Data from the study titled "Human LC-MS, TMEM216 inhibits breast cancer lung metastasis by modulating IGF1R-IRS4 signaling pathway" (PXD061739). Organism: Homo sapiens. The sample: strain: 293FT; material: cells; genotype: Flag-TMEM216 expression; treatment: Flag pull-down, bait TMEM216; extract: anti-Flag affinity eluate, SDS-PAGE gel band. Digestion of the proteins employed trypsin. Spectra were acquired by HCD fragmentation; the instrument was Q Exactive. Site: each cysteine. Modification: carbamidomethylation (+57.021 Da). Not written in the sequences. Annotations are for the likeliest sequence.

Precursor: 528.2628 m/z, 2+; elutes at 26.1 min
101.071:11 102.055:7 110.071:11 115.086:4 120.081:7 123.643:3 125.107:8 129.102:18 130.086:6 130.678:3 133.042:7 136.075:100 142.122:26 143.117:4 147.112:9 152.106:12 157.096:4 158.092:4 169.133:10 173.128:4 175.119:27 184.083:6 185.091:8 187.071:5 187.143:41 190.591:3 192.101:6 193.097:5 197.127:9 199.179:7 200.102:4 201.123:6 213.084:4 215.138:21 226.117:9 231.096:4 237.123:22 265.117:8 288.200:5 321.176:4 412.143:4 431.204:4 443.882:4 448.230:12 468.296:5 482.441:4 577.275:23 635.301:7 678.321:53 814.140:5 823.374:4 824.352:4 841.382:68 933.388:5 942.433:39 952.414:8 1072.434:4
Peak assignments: 175.119 (y1), 288.200 (y2), 448.230 (y3), 577.275 (y4), 678.321 (y5), 841.382 (y6), 942.433 (y7), 215.138 (b2), 158.092 (y1-NH3), 431.204 (y3-NH3), 823.374 (y6-H2O), 824.352 (y6-NH3), 197.127 (b2-H2O), 187.143 (a2), 213.084 (TE-H2O internal), 231.096 (TE internal), 237.123 (TY-CO internal), 265.117 (TY internal), 102.055 (immonium E), 133.042 (immonium C(cam)), 136.075 (immonium Y)
Possible peptides:
#1 LTYTECLR (prob. 0.99)
Elemental formula: C45H74N12O15S
Mass error: -0.6 ppm
Explained intensity: 65%
Species: Homo sapiens
Measured neutral mass: 1054.511 Da
Residues whose order the peaks leave open: none